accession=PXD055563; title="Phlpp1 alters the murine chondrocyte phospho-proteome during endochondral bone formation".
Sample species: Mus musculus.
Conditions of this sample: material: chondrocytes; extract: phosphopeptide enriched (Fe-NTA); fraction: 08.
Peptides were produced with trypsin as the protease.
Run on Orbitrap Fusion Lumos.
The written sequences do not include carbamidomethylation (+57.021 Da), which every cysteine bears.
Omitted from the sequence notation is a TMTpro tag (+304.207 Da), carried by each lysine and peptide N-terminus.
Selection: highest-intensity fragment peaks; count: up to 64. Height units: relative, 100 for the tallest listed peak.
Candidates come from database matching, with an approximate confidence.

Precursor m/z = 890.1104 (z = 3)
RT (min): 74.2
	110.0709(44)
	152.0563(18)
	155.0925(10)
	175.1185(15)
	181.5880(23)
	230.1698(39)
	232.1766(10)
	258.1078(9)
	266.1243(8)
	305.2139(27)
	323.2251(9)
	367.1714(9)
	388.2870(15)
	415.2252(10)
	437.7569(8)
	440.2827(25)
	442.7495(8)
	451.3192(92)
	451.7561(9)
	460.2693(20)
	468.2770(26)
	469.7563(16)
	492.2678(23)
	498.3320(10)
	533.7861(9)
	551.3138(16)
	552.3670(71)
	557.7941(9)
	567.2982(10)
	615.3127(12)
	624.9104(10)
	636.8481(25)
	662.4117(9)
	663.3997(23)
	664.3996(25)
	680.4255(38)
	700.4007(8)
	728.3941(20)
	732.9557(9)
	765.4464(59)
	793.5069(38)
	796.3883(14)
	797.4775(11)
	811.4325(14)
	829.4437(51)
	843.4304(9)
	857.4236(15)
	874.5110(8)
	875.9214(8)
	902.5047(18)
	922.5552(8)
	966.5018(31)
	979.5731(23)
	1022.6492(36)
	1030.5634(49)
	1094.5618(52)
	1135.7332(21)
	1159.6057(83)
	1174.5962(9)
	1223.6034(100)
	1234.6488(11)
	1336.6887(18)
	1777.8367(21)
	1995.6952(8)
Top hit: YM[+15.9949]LTHQELAS[+79.9663]DGEIQTK
ID confidence: 0.99
Modifications: oxidation on M2 and phosphorylation on S10 | Molecular formula: C100[13C]14H185N24[15N]4O40PS | Intensity explained: 70% | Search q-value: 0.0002 | Protein: Kinesin-like protein KIF23 (Kif23, E9Q5G3) | Observed mass: 2667.309 Da
Matched peaks: {"451.3192": "y1", "552.3670": "y2", "680.4255": "y3", "793.5069": "y4", "922.5552": "y5", "979.5731": "y6", "468.2770": "b1", "615.3127": "b2", "728.3941": "b3", "829.4437": "b4", "966.5018": "b5", "1094.5618": "b6", "1223.6034": "b7", "1336.6887": "b8", "662.4117": "y3-H2O", "663.3997": "y3-NH3", "1234.6488": "y9-H3PO4", "551.3138": "b2-CH4SO", "664.3996": "b3-CH4SO", "765.4464": "b4-CH4SO", "811.4325": "b4-H2O", "902.5047": "b5-CH4SO", "1030.5634": "b6-CH4SO", "1159.6057": "b7-CH4SO", "796.3883": "b11-H3PO4^2+", "1777.8367": "b13-H3PO4", "440.2827": "a1", "700.4007": "a3", "258.1078": "internal QE", "266.1243": "internal HQ", "367.1714": "internal THQ", "110.0709": "imm H", "305.2139": "whole tag"}